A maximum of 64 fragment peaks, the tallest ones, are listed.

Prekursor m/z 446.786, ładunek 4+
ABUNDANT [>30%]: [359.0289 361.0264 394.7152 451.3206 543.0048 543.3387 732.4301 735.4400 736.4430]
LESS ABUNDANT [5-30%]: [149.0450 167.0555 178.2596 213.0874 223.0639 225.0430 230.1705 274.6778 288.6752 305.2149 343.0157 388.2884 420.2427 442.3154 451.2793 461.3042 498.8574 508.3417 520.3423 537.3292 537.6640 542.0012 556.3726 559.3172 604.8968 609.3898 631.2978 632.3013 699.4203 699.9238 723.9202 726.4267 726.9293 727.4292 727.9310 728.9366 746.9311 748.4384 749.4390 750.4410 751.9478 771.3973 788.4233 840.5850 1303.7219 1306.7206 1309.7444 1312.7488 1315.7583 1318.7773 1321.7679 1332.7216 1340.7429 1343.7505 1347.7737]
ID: [+304.2071]-DRPDIK[+304.2071]K[+304.2071] [99%]
Modified residues: a TMTpro tag on the N-terminus, a TMTpro tag on K6 and a TMTpro tag on K7
Theoretical neutral mass: 1783.1138 Da
Residues whose order the peaks leave open: none
Ion assignments:
m/z 288.6752: b2^2+
m/z 305.2149: tag ion
m/z 394.7152: b4^2+
m/z 420.2427: b1
m/z 442.3154: y2^2+
m/z 451.3206: y1
m/z 498.8574: y3^2+
m/z 556.3726: y4^2+
m/z 559.3172: b2-17
m/z 604.8968: y5^2+
m/z 771.3973: b4-17
m/z 788.4233: b4

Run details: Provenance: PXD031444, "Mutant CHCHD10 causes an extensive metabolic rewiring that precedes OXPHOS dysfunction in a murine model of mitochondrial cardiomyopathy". Sampled organism(s): Mus musculus. Conditions of this sample: material: heart. The protease here was trypsin. How were the spectra acquired? On Orbitrap Fusion Lumos, using HCD.